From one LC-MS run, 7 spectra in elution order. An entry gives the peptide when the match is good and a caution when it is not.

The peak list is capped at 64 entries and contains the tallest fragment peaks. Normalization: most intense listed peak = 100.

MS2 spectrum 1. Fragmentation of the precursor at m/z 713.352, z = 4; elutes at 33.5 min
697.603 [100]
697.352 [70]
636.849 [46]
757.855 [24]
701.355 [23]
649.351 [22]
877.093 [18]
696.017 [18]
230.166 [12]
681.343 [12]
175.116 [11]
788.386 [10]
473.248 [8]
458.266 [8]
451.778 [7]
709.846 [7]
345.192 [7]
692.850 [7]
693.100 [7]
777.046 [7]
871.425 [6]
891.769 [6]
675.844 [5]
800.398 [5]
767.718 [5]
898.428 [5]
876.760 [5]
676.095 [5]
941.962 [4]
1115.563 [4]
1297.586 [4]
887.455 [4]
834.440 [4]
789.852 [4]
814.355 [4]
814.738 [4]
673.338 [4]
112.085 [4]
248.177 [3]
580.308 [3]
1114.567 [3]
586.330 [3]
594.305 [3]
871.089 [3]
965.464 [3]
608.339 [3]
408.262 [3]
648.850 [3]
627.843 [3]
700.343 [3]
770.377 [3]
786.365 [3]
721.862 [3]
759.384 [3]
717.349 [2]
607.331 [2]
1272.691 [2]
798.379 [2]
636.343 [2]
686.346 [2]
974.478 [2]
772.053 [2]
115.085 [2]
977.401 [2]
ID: [+229.1629]-DQLDSVSGRM[+15.9949]EN[+0.9840]GPSESK[+229.1629]PVSR
Confidence: confident, 98%
Fragment matches: 175.12 = y1, 458.27 = y4, 408.26 = y5(2+), 451.78 = y6(2+), 608.34 = y9(2+), 1272.69 = y10, 636.85 = y10(2+), 717.35 = y18(3+), 345.19 = b1, 473.25 = b2, 586.33 = b3, 701.36 = b4, 788.39 = b5, 887.46 = b6, 974.48 = b7, 594.31 = b9(2+), 789.85 = b12(2+), 798.38 = b18(3+), 627.84 = y10-18(2+), 770.38 = b5-18, 697.35 = precursor-64(4+), 112.09 = immonium R-17, 230.17 = cleaved tag, 697.60 = precursor-64(4+) 13C

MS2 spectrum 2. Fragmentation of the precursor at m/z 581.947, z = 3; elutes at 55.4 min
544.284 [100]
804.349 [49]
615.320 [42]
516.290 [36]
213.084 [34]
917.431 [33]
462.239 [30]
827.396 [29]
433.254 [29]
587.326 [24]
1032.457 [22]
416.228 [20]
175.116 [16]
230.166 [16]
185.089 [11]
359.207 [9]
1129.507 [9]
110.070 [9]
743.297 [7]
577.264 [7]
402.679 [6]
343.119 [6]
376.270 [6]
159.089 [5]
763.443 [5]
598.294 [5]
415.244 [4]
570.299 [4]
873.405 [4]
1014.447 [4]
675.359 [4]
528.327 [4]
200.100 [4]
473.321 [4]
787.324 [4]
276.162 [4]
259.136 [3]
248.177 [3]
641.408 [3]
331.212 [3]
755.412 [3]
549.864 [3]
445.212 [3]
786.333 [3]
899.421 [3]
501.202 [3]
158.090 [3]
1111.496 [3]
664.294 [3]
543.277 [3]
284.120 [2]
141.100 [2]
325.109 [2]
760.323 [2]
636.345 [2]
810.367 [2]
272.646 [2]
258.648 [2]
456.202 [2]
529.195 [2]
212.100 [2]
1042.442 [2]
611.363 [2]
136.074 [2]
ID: [+229.1629]-EGQAPDLGT[-18.0106]SDWTR
Confidence: probable, 85%
Fragment matches: 175.12 = y1, 276.16 = y2, 462.24 = y3, 577.26 = y4, 664.29 = y5, 804.35 = y7, 402.68 = y7(2+), 917.43 = y8, 1032.46 = y9, 1129.51 = y10, 359.21 = b1, 416.23 = b2, 544.28 = b3, 615.32 = b4, 827.40 = b6, 158.09 = y1-17, 259.14 = y2-17, 445.21 = y3-17, 787.32 = y7-17, 899.42 = y8-18, 1014.45 = y9-18, 1111.50 = y10-18, 598.29 = b4-17, 810.37 = b6-17, 331.21 = a1, 516.29 = a3, 587.33 = a4, 185.09 = int. PD-28, 200.10 = int. QA, 213.08 = int. PD, 284.12 = int. APD, 343.12 = int. GT[-18.0106]SD, 159.09 = immonium W, 230.17 = cleaved tag

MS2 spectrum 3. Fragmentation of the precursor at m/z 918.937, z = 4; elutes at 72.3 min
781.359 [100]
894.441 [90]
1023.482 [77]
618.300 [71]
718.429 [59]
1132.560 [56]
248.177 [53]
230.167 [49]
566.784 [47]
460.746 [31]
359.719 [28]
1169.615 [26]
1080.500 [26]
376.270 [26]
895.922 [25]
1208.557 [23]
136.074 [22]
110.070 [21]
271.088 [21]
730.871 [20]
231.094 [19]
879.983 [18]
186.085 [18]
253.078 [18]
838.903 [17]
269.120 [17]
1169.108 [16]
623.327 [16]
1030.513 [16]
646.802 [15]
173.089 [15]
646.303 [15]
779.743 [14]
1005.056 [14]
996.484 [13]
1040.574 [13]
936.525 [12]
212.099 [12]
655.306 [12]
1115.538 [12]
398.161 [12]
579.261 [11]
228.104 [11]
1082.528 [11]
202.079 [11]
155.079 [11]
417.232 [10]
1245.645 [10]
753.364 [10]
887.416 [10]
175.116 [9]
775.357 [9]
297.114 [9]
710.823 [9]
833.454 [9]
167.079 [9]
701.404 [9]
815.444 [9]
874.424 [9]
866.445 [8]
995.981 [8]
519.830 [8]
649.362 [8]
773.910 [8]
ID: [+229.1629]-SWDYIEGQTEATATVNSESQIPDSN[+0.9840]GERK[+229.1629] isolated at M+1
Confidence: probable, 90%
Fragment matches: 376.27 = y1, 718.43 = y4, 359.72 = y4(2+), 833.45 = y5, 417.23 = y5(2+), 460.75 = y6(2+), 1132.56 = y8, 566.78 = y8(2+), 1245.65 = y9, 623.33 = y9(2+), 730.87 = y11(2+), 838.90 = y13(2+), 895.92 = y14(2+), 995.98 = y16(2+), 618.30 = b3, 781.36 = b4, 894.44 = b5, 1023.48 = b6, 1080.50 = b7, 1208.56 = b8, 701.40 = y4-17, 815.44 = y5-18, 1115.54 = y8-17, 887.42 = y14-17(2+), 753.36 = a4, 866.45 = a5, 155.08 = int. AT-18, 173.09 = int. AT, 186.09 = int. GQ, 202.08 = int. NS, 231.09 = int. TE, 136.07 = immonium Y, 230.17 = cleaved tag, 996.48 = y16(2+) 13C

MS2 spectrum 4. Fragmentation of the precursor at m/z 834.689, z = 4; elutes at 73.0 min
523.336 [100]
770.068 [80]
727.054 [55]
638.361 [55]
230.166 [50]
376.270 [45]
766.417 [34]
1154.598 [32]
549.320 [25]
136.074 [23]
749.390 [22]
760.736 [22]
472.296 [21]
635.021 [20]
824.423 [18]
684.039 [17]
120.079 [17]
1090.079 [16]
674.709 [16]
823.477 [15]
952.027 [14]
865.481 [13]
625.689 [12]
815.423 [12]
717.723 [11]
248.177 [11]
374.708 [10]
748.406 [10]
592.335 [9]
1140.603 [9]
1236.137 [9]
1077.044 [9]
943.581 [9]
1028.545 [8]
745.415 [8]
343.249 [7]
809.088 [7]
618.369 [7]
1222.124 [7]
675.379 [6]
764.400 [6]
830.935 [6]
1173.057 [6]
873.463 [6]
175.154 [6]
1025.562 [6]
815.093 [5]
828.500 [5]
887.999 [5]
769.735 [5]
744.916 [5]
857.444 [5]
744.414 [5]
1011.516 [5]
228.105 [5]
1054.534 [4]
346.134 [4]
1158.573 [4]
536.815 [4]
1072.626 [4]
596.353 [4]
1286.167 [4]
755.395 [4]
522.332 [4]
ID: [+229.1629]-LGK[+229.1629]ADETK[+229.1629]DEQFEEYVQN[+0.9840]FK[+229.1629]
Confidence: confident, 99%
Fragment matches: 376.27 = y1, 523.34 = y2, 638.36 = y3, 766.42 = y4, 865.48 = y5, 1028.55 = y6, 343.25 = b1, 943.58 = b5, 472.30 = b5(2+), 1072.63 = b6, 536.82 = b6(2+), 823.48 = b9(2+), 549.32 = b9(3+), 888.00 = b10(2+), 592.34 = b10(3+), 952.03 = b11(2+), 635.02 = b11(3+), 1025.56 = b12(2+), 684.04 = b12(3+), 1090.08 = b13(2+), 727.05 = b13(3+), 1154.60 = b14(2+), 770.07 = b14(3+), 1236.14 = b15(2+), 824.42 = b15(3+), 857.44 = b16(3+), 748.41 = y4-18, 749.39 = y4-17, 1011.52 = y6-17, 120.08 = immonium F, 136.07 = immonium Y, 230.17 = cleaved tag

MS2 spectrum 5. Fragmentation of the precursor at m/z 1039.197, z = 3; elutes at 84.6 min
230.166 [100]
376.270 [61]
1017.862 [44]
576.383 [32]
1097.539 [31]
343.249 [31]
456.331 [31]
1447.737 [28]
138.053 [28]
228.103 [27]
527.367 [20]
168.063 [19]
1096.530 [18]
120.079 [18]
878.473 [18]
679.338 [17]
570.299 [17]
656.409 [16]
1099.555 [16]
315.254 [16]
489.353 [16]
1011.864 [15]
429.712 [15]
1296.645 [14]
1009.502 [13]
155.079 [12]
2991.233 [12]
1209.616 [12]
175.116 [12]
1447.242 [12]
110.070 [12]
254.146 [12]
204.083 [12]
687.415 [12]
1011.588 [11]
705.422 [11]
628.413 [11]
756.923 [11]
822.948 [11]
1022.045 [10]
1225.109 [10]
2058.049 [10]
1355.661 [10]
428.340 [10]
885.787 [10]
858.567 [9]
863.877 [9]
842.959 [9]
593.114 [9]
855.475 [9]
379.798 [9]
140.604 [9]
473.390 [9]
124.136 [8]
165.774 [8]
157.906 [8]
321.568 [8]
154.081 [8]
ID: [+229.1629]-LIAEM[+15.9949]DRFLLENQSLSGSC[+57.0215]ESLK[+229.1629] isolated at M+1
Confidence: probable, 85%
Close rivals: [+229.1629]-LIAEM[+15.9949]DRFLLEN[+0.9840]QSLSGSC[+57.0215]ESLK[+229.1629] [unlikely, 10%]
The 1 Da shift has two readings: isotope or deamidation.
Fragment matches, assuming the first: 376.27 = y1, 489.35 = y2, 576.38 = y3, 705.42 = y4, 1009.50 = y7, 1096.53 = y8, 1209.62 = y9, 1296.65 = y10, 343.25 = b1, 456.33 = b2, 527.37 = b3, 656.41 = b4, 687.42 = y4-18, 315.25 = a1, 428.34 = a2, 628.41 = a4, 120.08 = immonium F, 230.17 = cleaved tag, 1097.54 = y8 13C

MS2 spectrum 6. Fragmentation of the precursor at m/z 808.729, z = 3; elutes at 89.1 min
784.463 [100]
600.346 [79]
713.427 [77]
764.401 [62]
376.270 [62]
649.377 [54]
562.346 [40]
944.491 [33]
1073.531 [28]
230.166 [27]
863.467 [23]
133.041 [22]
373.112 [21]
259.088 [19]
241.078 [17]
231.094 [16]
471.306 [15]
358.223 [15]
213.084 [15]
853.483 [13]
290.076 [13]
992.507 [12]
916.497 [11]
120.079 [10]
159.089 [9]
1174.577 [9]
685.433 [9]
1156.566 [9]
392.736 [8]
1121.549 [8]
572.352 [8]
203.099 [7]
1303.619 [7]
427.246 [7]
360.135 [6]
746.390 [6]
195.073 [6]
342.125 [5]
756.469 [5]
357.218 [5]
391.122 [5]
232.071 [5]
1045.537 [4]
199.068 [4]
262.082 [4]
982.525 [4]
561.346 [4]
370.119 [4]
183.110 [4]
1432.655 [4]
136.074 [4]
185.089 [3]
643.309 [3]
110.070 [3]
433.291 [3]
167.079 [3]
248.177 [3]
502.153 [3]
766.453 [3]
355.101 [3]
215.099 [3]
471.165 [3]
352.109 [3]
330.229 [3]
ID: [+229.1629]-QLELAC[+57.0215]ETQ[+0.9840]EEVDSWK[+229.1629]
Confidence: confident, 98%
Fragment matches: 376.27 = y1, 562.35 = y2, 649.38 = y3, 764.40 = y4, 863.47 = y5, 992.51 = y6, 1121.55 = y7, 358.22 = b1, 471.31 = b2, 600.35 = b3, 713.43 = b4, 784.46 = b5, 944.49 = b6, 1073.53 = b7, 1174.58 = b8, 1303.62 = b9, 1432.66 = b10, 746.39 = y4-18, 766.45 = b5-18, 1156.57 = b8-18, 330.23 = a1, 572.35 = a3, 685.43 = a4, 756.47 = a5, 916.50 = a6, 1045.54 = a7, 203.10 = int. ET-28, 213.08 = int. ET-18, 215.10 = int. VD, 231.09 = int. ET, 232.07 = int. AC[+57.0215], 241.08 = int. Q[+0.9840]E-18, 259.09 = int. Q[+0.9840]E, 262.08 = int. C[+57.0215]E-28, 290.08 = int. C[+57.0215]E, 342.13 = int. ETQ[+0.9840]-18, 360.14 = int. ETQ[+0.9840], 373.11 = int. C[+57.0215]ET-18, 391.12 = int. C[+57.0215]ET, 427.25 = int. LELA, 133.04 = immonium C(cam), 159.09 = immonium W, 230.17 = cleaved tag

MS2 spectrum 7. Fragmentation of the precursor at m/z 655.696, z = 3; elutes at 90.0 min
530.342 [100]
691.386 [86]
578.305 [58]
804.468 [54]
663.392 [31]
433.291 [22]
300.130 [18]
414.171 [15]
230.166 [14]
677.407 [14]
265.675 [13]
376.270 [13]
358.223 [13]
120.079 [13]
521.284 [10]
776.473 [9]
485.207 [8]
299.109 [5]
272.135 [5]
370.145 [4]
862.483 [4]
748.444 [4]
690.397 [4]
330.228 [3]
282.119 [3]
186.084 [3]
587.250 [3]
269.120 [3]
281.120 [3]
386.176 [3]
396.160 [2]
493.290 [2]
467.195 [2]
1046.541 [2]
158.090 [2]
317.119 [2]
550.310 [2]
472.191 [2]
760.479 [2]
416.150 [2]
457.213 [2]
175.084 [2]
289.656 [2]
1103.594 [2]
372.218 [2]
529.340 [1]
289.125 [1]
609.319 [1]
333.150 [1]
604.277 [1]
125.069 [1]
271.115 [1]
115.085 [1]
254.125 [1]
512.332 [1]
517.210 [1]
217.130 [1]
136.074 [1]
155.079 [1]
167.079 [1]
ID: [+229.1629]-QYGIIPW[+15.9949]NAFPGK[+229.1629]
Confidence: likely, 70%
Fragment matches: 376.27 = y1, 433.29 = y2, 530.34 = y3, 265.68 = y3(2+), 677.41 = y4, 748.44 = y5, 862.48 = y6, 358.22 = b1, 521.28 = b2, 578.31 = b3, 691.39 = b4, 804.47 = b5, 1103.59 = b7, 512.33 = y3-18, 330.23 = a1, 493.29 = a2, 550.31 = a3, 663.39 = a4, 776.47 = a5, 155.08 = int. PG, 158.09 = int. NA-28, 186.08 = int. NA, 272.14 = int. PW[+15.9949]-28, 289.13 = int. W[+15.9949]N-28, 300.13 = int. PW[+15.9949], 317.12 = int. W[+15.9949]N, 333.15 = int. NAF, 414.17 = int. PW[+15.9949]N, 485.21 = int. PW[+15.9949]NA, 120.08 = immonium F, 136.07 = immonium Y, 230.17 = cleaved tag

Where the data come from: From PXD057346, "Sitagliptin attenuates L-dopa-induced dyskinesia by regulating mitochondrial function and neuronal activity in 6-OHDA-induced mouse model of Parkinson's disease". The sample comes from Mus musculus. Sample conditions: run type: fraction series; material: striatum; mixed conditions: vehicle + L-dopa and sitagliptin + L-dopa; fraction: fraction 01. The peptides result from digestion with trypsin. For these measurements the instrument was Orbitrap Exploris 240 and fragmentation was done by HCD.